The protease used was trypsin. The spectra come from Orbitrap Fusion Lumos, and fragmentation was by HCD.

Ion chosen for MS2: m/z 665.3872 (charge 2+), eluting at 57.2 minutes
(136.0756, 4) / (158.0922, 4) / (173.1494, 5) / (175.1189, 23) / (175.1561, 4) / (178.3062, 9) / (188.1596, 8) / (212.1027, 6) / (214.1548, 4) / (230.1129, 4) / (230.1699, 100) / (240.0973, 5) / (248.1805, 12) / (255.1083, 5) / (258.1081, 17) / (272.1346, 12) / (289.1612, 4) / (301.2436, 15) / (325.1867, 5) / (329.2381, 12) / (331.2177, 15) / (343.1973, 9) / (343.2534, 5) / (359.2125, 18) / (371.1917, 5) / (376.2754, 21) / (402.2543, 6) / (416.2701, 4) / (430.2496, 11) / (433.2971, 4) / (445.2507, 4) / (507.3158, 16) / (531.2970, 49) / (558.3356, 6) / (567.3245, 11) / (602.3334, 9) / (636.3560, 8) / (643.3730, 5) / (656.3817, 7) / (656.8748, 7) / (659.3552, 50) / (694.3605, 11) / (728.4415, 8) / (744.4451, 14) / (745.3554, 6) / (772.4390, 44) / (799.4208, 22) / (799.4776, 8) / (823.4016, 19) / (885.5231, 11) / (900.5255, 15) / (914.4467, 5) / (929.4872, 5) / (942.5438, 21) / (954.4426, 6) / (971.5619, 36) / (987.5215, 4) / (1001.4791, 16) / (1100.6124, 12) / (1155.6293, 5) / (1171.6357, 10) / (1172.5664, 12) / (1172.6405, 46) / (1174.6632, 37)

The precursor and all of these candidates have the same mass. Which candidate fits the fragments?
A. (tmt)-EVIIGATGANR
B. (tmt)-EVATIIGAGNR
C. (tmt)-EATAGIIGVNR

C, peptide (tmt)-EATAGIIGVNR.

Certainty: secure, 99%
Fragment ions: 158.0922 = y_1-NH3, 175.1189 = y_1, 212.1027 = internal TAG-H2O, 230.1129 = internal TAG, 230.1699 = cleaved tag, 272.1346 = y_2-NH3, 289.1612 = y_2, 331.2177 = a_1, 343.1973 = internal TAGI, 359.2125 = b_1, 402.2543 = a_2, 430.2496 = b_2, 445.2507 = y_4, 531.2970 = b_3, 558.3356 = y_5, 602.3334 = b_4, 656.3817 = precursor-H2O^2, 656.8748 = precursor-NH3^2, 659.3552 = b_5, 728.4415 = y_7, 744.4451 = a_6, 772.4390 = b_6, 799.4776 = y_8, 885.5231 = b_7, 900.5255 = y_9, 942.5438 = b_8, 971.5619 = y_10